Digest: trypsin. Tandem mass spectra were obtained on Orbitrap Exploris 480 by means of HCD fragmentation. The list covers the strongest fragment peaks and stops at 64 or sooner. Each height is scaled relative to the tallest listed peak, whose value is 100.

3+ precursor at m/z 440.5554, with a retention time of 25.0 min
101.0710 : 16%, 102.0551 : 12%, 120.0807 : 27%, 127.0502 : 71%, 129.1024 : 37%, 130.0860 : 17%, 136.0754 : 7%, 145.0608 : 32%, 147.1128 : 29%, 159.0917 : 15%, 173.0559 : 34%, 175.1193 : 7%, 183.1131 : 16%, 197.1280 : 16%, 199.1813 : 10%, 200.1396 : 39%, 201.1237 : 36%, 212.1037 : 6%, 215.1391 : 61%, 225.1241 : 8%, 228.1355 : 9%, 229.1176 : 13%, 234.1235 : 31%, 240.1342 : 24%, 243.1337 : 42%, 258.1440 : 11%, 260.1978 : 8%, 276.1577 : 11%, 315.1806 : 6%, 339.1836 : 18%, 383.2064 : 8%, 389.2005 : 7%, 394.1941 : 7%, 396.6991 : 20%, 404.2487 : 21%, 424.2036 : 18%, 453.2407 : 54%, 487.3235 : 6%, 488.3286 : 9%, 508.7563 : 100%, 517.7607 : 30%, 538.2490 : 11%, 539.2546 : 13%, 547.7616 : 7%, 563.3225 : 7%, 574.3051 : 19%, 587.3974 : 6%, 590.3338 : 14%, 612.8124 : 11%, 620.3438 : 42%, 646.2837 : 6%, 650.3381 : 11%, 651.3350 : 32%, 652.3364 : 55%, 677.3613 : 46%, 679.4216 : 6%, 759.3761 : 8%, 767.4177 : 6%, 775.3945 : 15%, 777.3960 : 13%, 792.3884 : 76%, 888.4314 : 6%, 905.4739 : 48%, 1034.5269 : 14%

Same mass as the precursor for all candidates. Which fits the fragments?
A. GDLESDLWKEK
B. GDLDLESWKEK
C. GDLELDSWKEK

C - GDLELDSWKEK. Number of matched b and y ions: 10 for A, 10 for B and 14 for C.

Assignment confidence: 0.99
Assignments: [(147.1128, "y1"), (276.1577, "y2"), (404.2487, "y3"), (590.3338, "y4"), (677.3613, "y5"), (339.1836, "y5 2+"), (792.3884, "y6"), (396.6991, "y6 2+"), (905.4739, "y7"), (453.2407, "y7 2+"), (1034.5269, "y8"), (517.7607, "y8 2+"), (574.3051, "y9 2+"), (383.2064, "y9 3+"), (173.0559, "b2"), (129.1024, "y1-H2O"), (130.0860, "y1-NH3"), (508.7563, "y8-H2O 2+"), (145.0608, "a2"), (258.1440, "a3"), (201.1237, "internal DL-CO"), (215.1391, "internal LE-CO"), (225.1241, "internal LE-H2O"), (229.1176, "internal DL"), (243.1337, "internal LE"), (315.1806, "internal WK"), (102.0551, "imm. E"), (159.0917, "imm. W")]